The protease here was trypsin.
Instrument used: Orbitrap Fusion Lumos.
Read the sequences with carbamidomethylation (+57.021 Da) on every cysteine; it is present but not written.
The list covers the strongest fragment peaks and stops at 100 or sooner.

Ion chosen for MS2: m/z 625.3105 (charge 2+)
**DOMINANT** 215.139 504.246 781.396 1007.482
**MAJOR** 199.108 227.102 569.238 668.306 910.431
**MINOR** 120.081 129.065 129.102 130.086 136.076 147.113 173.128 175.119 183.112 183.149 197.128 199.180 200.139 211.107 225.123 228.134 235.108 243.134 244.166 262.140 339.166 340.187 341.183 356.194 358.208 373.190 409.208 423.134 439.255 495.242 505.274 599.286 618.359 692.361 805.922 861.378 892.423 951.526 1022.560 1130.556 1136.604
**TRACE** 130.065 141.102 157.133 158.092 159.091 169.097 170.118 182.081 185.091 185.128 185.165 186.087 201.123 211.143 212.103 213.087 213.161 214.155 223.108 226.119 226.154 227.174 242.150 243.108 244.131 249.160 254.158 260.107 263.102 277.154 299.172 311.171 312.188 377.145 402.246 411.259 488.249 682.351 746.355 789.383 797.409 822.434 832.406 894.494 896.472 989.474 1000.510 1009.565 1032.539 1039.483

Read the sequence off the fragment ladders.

A precursor at m/z 625.3105 with charge 2+ means a neutral mass of 1248.606 Da.

y ions: C-terminus first, starting mass water plus a proton (19.018):
y1 147.113: +128.095 = K
y2 262.140: +115.027 = D
y3 409.208: +147.068 = F
y4 569.238: +160.030 = C(+57.02)
y5 668.306: +99.068 = V
y6 781.396: +113.090 = L/I
y7 910.431: +129.035 = E
y8 1007.482: +97.051 = P
Going from the last y ion to the whole peptide (MH+): 242.13 = a gap consistent with E + L/I, or K + N

Start at 1.007 (a proton) and follow the b series from the N-terminus:
b2 243.134: +242.127 = a gap consistent with E + L/I, or K + N
b3 340.187: +97.053 = P

Putting the steps together: <gap 242.127>PELVCFDK. This is not a full sequence. L is written for L/I.

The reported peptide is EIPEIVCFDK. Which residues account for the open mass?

EI weighs 242.127, for the gap of 242.127.
Whole peptide: calculated 1248.606 Da, measured 1248.606.

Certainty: firm
Fragment assignments: 120.081 is immonium F; 129.102 is y1-H2O; 130.086 is y1-NH3; 147.113 is y1; 183.149 is IP-CO internal; 185.165 is IV-CO internal; 199.108 is PE-CO internal; 211.143 is IP internal; 213.161 is IV internal; 215.139 is a2; 225.123 is b2-H2O; 227.102 is PE internal; 235.108 is FD-CO internal; 243.134 is b2; 244.131 is y2-H2O; 260.107 is VC internal; 262.140 is y2; 263.102 is FD internal; 312.188 is a3; 340.187 is b3; 373.190 is IVC internal; 409.208 is y3; 423.134 is CFD internal; 439.255 is PEIV internal; 495.242 is y8-H2O++; 504.246 is y8++; 569.238 is y4; 599.286 is PEIVC internal; 668.306 is y5; 746.355 is PEIVCF internal; 781.396 is y6; 892.423 is y7-H2O; 910.431 is y7; 989.474 is y8-H2O; 1007.482 is y8